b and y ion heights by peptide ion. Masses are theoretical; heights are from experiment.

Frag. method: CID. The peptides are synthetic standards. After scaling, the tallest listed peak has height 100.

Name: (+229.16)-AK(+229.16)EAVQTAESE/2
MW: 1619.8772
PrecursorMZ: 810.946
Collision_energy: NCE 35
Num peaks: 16
479.310 10 b5²⁺
543.340 24 b6²⁺
593.863 31 b7²⁺
629.382 36 b8²⁺
658.465 4 b2
664.278 2 y6
693.903 100 b9²⁺
737.419 41 b10²⁺
763.347 3 y7
787.508 8 b3
858.545 5 b4
957.613 17 b5
1085.672 10 b6
1186.720 2 b7
1257.757 3 b8
1320.684 1 y10

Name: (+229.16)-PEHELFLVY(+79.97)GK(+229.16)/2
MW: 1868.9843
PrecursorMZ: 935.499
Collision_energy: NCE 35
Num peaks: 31
376.276 38 y1
418.229 3 b5²⁺
433.297 34 y2
444.743 2 y5²⁺
456.266 59 b2
491.763 2 b6²⁺
518.278 6 y6²⁺
548.305 3 b7²⁺
574.820 3 y7²⁺
593.324 47 b3
597.840 6 b8²⁺
639.341 1 y8²⁺
676.327 77 y3
707.870 6 y9²⁺
719.354 3 b9²⁺
722.367 96 b4
747.865 2 b10²⁺
772.392 4 y10²⁺
775.395 65 y4
835.451 89 b5
888.479 100 y5
982.520 91 b6
1035.548 76 y6
1095.604 63 b7
1148.632 67 y7
1194.672 74 b8
1277.674 5 y8
1414.733 47 y9
1437.702 19 b9
1494.723 17 b10
1543.776 9 y10

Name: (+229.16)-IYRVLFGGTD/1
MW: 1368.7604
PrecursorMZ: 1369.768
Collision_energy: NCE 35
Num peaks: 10
506.318 17 b2
662.419 34 b3
761.487 15 b4
864.457 10 y8
874.571 25 b5
1021.640 26 b6
1027.521 23 y9
1078.661 18 b7
1135.682 23 b8
1236.730 100 b9

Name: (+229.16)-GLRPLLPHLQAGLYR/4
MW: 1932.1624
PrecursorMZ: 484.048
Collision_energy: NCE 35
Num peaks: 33
175.119 1 y1
226.137 2 y3²⁺
278.692 5 b3²⁺
338.182 3 y2
354.195 1 y6²⁺
371.908 20 b8³⁺
383.760 2 b5²⁺
400.276 5 b2
409.603 7 b9³⁺
410.737 6 y7²⁺
427.587 1 y11³⁺
440.303 17 b6²⁺
451.266 3 y3
452.289 37 b10³⁺
459.938 2 y12³⁺
475.968 5 b11³⁺
488.829 8 b7²⁺
494.975 7 b12³⁺
508.288 14 y4
527.793 3 y9²⁺
532.670 2 b13³⁺
549.667 1 y14³⁺
557.358 100 b8²⁺
579.325 37 y5
584.335 2 y10²⁺
613.900 10 b9²⁺
677.930 1 b10²⁺
689.404 6 y12²⁺
707.383 18 y6
741.959 1 b12²⁺
798.501 1 b13²⁺
820.468 3 y7
879.598 1 b6

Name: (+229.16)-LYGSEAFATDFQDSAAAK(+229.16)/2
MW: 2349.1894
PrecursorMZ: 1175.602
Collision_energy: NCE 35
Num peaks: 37
343.254 7 b1
376.276 15 y1
447.313 19 y2
506.318 17 b2
518.350 22 y3
563.339 11 b3
589.387 10 y4
650.371 18 b4
676.419 90 y5
677.346 14 y11²⁺
779.414 46 b5
786.399 2 y13²⁺
791.446 20 y6
850.451 51 b6
850.920 13 y14²⁺
919.505 14 y7
922.947 1 y16²⁺
997.519 58 b7
1004.479 1 y17²⁺
1066.573 100 y8
1068.556 50 b8
1181.600 7 y9
1282.648 36 y10
1284.631 86 b10
1353.685 46 y11
1431.699 18 b11
1500.753 32 y12
1559.758 15 b12
1571.790 36 y13
1674.785 80 b13
1700.833 9 y14
1761.817 5 b14
1787.865 6 y15
1832.854 8 b15
1844.886 20 y16
1903.891 19 b16
1974.928 17 b17

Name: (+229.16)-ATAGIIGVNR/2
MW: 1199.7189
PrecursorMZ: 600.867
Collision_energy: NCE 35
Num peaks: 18
175.119 8 y1
289.162 5 y2
301.207 39 b1
388.230 2 y3
402.255 27 b2
445.252 27 y4
473.292 25 b3
530.314 38 b4
558.336 26 y5
643.398 100 b5
671.420 9 y6
728.441 47 y7
756.482 64 b6
799.478 47 y8
813.503 57 b7
900.526 86 y9
912.572 43 b8
1026.615 42 b9

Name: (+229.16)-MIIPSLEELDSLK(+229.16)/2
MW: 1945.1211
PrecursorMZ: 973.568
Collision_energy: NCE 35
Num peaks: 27
361.211 18 b1
376.276 8 y1
474.295 40 b2
489.360 4 y2
576.392 34 y3
587.379 52 b3
588.340 5 y8²⁺
680.382 1 y10²⁺
684.432 1 b4
691.419 4 y4
736.924 2 y11²⁺
771.464 4 b5
804.503 6 y5
884.548 5 b6
933.545 8 y6
1013.590 4 b7
1062.588 7 y7
1142.633 7 b8
1175.672 3 y8
1255.717 4 b9
1262.704 5 y9
1359.757 100 y10
1370.744 31 b10
1457.776 3 b11
1472.841 16 y11
1570.860 4 b12
1585.925 9 y12

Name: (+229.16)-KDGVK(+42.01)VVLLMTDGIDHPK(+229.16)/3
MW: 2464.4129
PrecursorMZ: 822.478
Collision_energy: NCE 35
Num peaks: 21
376.276 8 y1
473.292 1 b2
612.400 1 b9²⁺
621.821 100 y9²⁺
677.920 20 b10²⁺
728.444 2 b11²⁺
734.905 17 y11²⁺
784.439 6 y12²⁺
785.957 5 b12²⁺
799.488 2 b5
997.053 2 b16²⁺
997.624 19 b7
1010.547 1 y7
1045.579 8 b17²⁺
1054.585 14 y17²⁺
1110.708 12 b8
1111.594 5 y8
1223.792 25 b9
1242.635 3 y9
1355.719 1 y10
1468.803 2 y11

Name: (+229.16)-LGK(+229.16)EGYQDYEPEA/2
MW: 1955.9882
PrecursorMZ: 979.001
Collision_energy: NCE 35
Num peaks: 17
316.150 3 y3
553.834 2 b6²⁺
617.863 5 b7²⁺
675.377 60 b8²⁺
757.534 19 b3
807.878 12 y12²⁺
821.430 100 b10²⁺
869.956 5 b11²⁺
886.576 4 b4
934.478 22 b12²⁺
943.598 3 b5
1106.661 2 b6
1234.720 2 b7
1349.747 4 b8
1512.810 2 b9
1614.749 1 y12
1641.852 10 b10

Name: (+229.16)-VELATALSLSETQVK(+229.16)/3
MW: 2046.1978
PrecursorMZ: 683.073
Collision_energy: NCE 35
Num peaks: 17
376.276 100 y1
417.250 4 y5²⁺
475.344 78 y2
571.365 4 b3
603.403 22 y3
617.366 5 y9²⁺
642.402 4 b4
652.885 4 y10²⁺
704.450 22 y4
743.450 4 b5
814.487 7 b6
833.493 7 y5
920.525 9 y6
927.571 16 b7
1014.603 5 b8
1127.687 5 b9
1214.719 2 b10

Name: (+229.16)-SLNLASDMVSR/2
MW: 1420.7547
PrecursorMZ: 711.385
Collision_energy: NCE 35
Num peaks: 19
262.151 2 y2
317.202 13 b1
361.219 2 y3
430.286 11 b2
492.260 98 y4
544.329 24 b3
607.287 4 y5
657.413 20 b4
694.319 10 y6
728.450 12 b5
765.356 17 y7
815.482 10 b6
878.440 10 y8
930.509 100 b7
992.483 15 y9
1061.550 14 b8
1105.567 12 y10
1160.618 8 b9
1247.650 10 b10

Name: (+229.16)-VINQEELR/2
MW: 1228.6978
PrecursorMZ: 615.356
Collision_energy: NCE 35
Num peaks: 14
175.119 3 y1
288.203 60 y2
329.239 23 b1
417.246 16 y3
442.323 15 b2
546.288 3 y4
556.366 10 b3
674.347 4 y5
684.424 11 b4
788.390 14 y6
813.467 34 b5
901.474 44 y7
942.509 100 b6
1055.593 19 b7